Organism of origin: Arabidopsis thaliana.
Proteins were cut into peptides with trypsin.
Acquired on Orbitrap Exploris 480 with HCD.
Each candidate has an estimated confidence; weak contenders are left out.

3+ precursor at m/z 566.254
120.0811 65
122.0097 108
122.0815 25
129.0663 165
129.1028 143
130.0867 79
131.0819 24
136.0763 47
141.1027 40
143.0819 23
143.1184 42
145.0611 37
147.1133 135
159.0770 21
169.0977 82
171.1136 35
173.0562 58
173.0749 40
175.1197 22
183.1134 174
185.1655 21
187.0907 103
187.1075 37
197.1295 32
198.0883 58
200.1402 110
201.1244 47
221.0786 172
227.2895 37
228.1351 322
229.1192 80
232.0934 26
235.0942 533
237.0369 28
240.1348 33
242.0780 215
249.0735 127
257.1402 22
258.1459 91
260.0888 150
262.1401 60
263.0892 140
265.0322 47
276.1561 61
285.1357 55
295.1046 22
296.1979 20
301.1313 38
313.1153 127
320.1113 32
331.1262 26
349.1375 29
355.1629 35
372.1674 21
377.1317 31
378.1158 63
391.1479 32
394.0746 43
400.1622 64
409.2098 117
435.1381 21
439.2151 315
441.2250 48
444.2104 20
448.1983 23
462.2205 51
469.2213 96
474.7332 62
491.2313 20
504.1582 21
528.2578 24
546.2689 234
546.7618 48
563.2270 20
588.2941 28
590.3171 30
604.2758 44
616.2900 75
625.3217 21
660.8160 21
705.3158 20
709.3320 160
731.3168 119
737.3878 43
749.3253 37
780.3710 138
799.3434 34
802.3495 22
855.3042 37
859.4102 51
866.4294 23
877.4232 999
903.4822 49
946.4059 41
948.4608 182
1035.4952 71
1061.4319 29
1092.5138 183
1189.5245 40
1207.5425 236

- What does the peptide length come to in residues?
  It has 16 residues.

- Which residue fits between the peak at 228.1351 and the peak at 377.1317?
  The residue mass of cysteine (C) with methylthio (MMTS) blocking is 148.9969, which matches the gap of 148.9966.

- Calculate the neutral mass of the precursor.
  1695.740 Da, the result of (m/z minus 1.00728) times 3.

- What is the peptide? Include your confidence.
  GAVC(+45.99)LDGSAPAYHFDK
Reliability: 99%
Runners-up: none

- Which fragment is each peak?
  147.1133,y1 +K
262.1401,y2 +D
409.2098,y3 +F
546.2689,y4 +H
709.3320,y5 +Y
780.3710,y6 +A
877.4232,y7 +P
439.2151,y7²⁺
948.4608,y8 +A
474.7332,y8²⁺
1035.4952,y9 +S
1092.5138,y10 +G
546.7618,y10²⁺
1207.5425,y11 +D
604.2758,y11²⁺
660.8160,y12²⁺ +L
129.0663,b2 +GA
228.1351,b3 +V
377.1317,b4 +C(+45.99)
129.1028,y1-H2O
130.0867,y1-NH3
528.2578,y4-H2O
859.4102,y7-H2O
1189.5245,y11-H2O
200.1402,a3
349.1375,a4
131.0819,internal SA-CO
141.1027,internal AP-CO
143.1184,internal AV-CO
145.0611,internal GS
159.0770,internal SA
169.0977,internal AP
171.1136,internal AV
173.0562,internal DG
201.1244,internal LD-CO
221.0786,internal VC(+45.99)-CO
229.1192,internal LD
235.0942,internal C(+45.99)L-CO
240.1348,internal APA
242.0780,internal DGS-H2O
249.0735,internal VC(+45.99)
257.1402,internal HF-CO
260.0888,internal DGS
263.0892,internal C(+45.99)L
285.1357,internal HF
301.1313,internal YH
320.1113,internal AVC(+45.99)
331.1262,internal DGSA
372.1674,internal AYH
378.1158,internal C(+45.99)LD
400.1622,internal HFD
435.1381,internal C(+45.99)LDG
448.1983,internal YHF
469.2213,internal PAYH
563.2270,internal YHFD
616.2900,internal PAYHF
731.3168,internal PAYHFD
120.0811,immonium F
136.0763,immonium Y

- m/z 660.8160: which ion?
  m/z 660.8160 = y12²⁺; the last 12 residues (LDGSAPAYHFDK), charge 2+.

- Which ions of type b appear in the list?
  b2, b3 and b4.